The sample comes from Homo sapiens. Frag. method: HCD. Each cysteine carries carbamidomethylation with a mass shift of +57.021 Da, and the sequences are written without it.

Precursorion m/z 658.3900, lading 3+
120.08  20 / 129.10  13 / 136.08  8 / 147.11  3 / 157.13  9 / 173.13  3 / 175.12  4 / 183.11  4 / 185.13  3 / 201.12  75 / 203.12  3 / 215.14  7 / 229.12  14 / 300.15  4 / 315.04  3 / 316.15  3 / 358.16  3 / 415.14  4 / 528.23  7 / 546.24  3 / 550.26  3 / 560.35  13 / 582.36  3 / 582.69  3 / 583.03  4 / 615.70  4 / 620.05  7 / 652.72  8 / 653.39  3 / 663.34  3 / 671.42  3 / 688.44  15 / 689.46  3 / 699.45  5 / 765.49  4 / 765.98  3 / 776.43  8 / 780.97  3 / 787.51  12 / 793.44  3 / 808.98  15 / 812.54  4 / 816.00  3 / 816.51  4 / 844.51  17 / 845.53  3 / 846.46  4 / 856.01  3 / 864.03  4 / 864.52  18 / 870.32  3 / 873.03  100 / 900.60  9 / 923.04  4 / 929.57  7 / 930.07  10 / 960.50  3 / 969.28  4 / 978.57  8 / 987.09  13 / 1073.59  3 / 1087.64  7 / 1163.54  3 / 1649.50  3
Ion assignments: {"imm F": 120.08, "y1-18": 129.10, "y1": 147.11, "a2": 201.12, "b2": 229.12, "y5": 560.35, "y17^3": 620.05, "precursor-17^3": 652.72, "y6-17": 671.42, "y6": 688.44, "y12-18^2": 699.45, "y13^2": 765.49, "y7": 787.51, "y14^2": 816.00, "y14^2 iso1": 816.51, "y15^2": 844.51, "y16-18^2": 864.03, "y16-17^2": 864.52, "y16^2": 873.03, "y8": 900.60, "y17^2": 929.57, "y17^2 iso1": 930.07, "b9": 960.50, "precursor^2": 987.09, "b10": 1073.59}
Top hit: DLGGTNFRVLLVKIRSGK (confidence 0.90)
Modified residues: none; Precursor mass error: -5.1 ppm; Matched intensity: 69%; Backbone bonds with an ion: 11 of 17; Species: Homo sapiens